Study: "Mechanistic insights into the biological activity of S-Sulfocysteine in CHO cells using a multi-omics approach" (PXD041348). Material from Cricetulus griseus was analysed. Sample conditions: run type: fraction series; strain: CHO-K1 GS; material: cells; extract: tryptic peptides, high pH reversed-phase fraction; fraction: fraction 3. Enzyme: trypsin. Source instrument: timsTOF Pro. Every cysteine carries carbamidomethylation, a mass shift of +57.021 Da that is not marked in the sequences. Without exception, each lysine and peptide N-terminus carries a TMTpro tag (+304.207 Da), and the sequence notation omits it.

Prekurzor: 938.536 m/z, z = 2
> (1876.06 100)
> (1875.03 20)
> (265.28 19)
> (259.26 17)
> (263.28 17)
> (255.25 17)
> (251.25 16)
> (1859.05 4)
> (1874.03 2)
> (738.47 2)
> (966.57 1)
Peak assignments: p+ 1876.06; y4+ 738.47; y6+ 966.57
ID: TYNNLDISVTK, possible
Measured neutral mass: 1875.057 Da